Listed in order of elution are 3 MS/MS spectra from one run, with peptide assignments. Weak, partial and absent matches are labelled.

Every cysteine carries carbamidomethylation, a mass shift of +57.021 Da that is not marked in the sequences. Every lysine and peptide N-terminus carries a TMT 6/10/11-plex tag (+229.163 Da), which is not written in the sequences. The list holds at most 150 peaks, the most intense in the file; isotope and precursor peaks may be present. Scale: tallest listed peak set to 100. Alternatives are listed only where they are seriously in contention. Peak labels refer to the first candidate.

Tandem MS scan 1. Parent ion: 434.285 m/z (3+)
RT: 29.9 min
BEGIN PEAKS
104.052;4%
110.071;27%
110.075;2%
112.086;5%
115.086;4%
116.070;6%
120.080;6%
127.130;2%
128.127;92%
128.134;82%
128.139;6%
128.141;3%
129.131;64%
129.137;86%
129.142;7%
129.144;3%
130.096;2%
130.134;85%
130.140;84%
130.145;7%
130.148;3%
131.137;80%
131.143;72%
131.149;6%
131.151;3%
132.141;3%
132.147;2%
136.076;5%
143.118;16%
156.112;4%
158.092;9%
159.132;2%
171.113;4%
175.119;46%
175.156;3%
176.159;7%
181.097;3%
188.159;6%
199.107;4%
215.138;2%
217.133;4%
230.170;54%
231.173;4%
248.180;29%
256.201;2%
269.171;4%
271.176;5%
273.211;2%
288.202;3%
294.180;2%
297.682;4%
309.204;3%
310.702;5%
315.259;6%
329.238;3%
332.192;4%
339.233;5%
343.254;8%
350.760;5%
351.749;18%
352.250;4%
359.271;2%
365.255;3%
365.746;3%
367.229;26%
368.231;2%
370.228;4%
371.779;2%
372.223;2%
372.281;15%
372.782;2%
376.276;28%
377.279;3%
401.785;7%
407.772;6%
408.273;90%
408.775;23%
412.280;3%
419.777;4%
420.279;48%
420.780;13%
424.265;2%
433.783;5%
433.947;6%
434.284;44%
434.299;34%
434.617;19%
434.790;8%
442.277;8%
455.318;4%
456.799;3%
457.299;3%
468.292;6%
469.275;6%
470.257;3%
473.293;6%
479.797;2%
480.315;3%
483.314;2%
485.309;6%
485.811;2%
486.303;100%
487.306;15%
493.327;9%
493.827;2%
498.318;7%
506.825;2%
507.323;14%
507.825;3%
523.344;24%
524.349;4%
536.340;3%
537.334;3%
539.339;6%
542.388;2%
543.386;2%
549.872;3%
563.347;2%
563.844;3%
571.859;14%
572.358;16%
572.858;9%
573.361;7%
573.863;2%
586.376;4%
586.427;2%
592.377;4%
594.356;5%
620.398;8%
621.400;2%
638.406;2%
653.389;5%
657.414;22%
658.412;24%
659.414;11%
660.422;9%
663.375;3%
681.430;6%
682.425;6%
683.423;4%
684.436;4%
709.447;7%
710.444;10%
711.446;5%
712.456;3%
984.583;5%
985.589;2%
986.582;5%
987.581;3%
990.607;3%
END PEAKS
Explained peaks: 175.119 (y1 +R), 288.202 (y2 +L), 486.303 (y4 +PT), 479.797 (y6++ +KD), 343.254 (b1 +L), 350.760 (b2++ +K), 408.273 (b3++ +D), 456.799 (b4++ +P), 507.323 (b5++ +T), 158.092 (y1-NH3), 271.176 (y2-NH3), 372.223 (y3-NH3), 468.292 (y4-H2O), 469.275 (y4-NH3), 498.318 (b5-H2O++), 315.259 (a1), 434.284 (precursor+++), 112.086 (imm R-NH3), 230.170 (whole tag), 127.130 (reporter ion), 128.127 (reporter ion), 128.134 (reporter ion), 128.139 (reporter ion), 128.141 (reporter ion), 129.131 (reporter ion), 129.137 (reporter ion), 129.142 (reporter ion), 129.144 (reporter ion), 130.134 (reporter ion), 130.140 (reporter ion), 130.145 (reporter ion), 130.148 (reporter ion), 131.137 (reporter ion), 131.143 (reporter ion), 131.149 (reporter ion), 131.151 (reporter ion), 231.173 (whole tag M+1), 408.775 (b3++ M+1), 434.617 (precursor+++ M+1), 457.299 (b4++ M+1), 487.306 (y4 M+1), 507.825 (b5++ M+1)
Rank 1: LKDPTLR
Match confidence: probable, 90%
PTMs: only the fixed ones; Chemical formula: C53[13C]8H107N13[15N]2O15; Calculated mass: 1299.8280 Da; Precursor neutral mass: 1299.833 Da; Stretches of unproven order: none

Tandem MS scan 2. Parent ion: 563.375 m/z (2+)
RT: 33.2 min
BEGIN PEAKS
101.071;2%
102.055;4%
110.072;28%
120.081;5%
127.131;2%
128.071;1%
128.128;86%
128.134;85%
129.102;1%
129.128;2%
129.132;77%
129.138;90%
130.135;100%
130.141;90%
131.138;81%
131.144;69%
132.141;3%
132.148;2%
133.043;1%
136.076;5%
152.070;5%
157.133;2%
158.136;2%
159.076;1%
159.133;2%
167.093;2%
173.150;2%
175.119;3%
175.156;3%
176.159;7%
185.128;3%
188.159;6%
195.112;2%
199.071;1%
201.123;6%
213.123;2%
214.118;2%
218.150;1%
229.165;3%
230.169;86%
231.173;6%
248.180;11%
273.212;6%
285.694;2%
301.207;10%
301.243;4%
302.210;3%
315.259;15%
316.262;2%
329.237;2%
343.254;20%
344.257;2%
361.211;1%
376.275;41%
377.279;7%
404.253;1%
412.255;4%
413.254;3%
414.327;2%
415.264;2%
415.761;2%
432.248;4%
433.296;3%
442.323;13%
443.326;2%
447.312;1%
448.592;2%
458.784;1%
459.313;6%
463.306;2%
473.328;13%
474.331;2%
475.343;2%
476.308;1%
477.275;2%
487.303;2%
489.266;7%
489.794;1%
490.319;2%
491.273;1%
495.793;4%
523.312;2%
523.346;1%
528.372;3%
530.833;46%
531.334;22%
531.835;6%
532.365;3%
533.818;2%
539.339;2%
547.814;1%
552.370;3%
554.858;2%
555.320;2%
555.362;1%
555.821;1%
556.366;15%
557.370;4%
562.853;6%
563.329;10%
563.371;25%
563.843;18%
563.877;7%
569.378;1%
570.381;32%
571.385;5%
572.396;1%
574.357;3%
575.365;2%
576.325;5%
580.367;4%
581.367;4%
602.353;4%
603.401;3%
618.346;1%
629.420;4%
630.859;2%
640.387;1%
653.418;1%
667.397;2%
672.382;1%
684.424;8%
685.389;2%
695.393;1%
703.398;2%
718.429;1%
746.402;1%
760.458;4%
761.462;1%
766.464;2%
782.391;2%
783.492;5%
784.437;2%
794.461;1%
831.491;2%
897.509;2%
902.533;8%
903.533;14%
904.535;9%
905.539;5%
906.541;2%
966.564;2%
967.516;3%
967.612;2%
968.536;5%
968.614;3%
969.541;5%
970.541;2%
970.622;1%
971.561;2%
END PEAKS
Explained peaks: none
Rank 1: unassigned
Precursor neutral mass: 1124.735 Da

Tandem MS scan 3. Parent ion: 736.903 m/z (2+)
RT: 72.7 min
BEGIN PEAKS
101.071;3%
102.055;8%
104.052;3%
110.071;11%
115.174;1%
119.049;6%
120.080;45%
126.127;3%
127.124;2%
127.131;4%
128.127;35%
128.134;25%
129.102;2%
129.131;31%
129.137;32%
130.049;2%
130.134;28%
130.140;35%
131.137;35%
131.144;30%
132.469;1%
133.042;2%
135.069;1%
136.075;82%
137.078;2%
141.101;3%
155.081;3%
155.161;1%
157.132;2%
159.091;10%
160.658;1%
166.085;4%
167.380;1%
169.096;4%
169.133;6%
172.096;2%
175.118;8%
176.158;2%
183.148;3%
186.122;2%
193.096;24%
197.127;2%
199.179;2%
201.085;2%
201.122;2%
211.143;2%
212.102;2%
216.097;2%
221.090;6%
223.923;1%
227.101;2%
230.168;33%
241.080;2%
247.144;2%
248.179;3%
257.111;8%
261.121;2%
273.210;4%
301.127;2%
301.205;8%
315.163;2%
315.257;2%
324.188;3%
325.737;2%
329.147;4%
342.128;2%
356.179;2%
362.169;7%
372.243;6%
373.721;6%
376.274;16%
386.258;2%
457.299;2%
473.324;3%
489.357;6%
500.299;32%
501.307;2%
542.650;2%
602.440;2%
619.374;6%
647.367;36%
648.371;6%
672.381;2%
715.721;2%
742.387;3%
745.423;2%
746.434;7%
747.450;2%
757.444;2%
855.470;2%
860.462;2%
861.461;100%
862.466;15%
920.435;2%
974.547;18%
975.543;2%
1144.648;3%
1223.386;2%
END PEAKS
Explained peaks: none
Rank 1: not identified
Precursor neutral mass: 1471.791 Da

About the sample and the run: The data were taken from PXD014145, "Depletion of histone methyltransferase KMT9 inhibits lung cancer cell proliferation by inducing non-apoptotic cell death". The sample derives from Homo sapiens. The study asks what the histone methyltransferase KMT9 does in lung cancer cells. A549 lung adenocarcinoma cells were transfected with control siRNA or siRNA against KMT9alpha (4 replicates each), and proteomes were compared by TMT multiplexing alongside RNA-Seq and functional assays. Sample details: strain: A549; material: cells; time: 3 days after transfection; medium: DMEM with 10% fetal calf serum; mixed conditions: siControl and siKMT9alpha knock-down, 4 replicates each. The digesting enzyme was trypsin. Spectra from Q Exactive, fragmentation method HCD.